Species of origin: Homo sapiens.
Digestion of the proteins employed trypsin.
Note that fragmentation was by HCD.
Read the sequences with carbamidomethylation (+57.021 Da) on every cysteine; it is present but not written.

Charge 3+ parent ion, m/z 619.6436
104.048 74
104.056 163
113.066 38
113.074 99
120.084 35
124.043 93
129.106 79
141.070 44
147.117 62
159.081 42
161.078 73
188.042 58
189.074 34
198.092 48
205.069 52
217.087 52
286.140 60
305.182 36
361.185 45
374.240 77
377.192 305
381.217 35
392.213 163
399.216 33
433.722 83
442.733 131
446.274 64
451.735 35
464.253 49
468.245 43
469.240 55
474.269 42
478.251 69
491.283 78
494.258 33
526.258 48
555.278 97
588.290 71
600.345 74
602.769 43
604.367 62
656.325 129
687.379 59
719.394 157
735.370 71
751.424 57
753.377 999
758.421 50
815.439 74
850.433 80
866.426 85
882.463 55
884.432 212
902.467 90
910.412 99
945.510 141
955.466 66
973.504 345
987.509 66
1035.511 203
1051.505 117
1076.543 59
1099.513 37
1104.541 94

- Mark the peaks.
  286.140 (PTS internal); 377.192 (y7(2+)); 381.217 (y3); 399.216 (b8-18(2+)); 442.733 (b9-18(2+)); 451.735 (b9(2+)); 468.245 (y4); 478.251 (b10-18(2+)); 555.278 (y5); 600.345 (b5); 656.325 (y6); 687.379 (b6); 735.370 (y7-18); 753.377 (y7); 758.421 (b7); 815.439 (b8); 884.432 (y8); 902.467 (b9); 945.510 (a10); 955.466 (y9); 973.504 (b10); 1099.513 (y11); 1104.541 (b11)

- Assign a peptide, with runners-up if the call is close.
  TTRLQSAGSAMPTSSSFK, 0.99
Likely interfering peptide: GM[Oxidation]GGAMDLVSSAK [z=2] - 305.182 (y3); 392.213 (y4); 491.283 (y5); 604.367 (y6); 719.394 (y7); 850.433 (y8); 1035.511 (y11)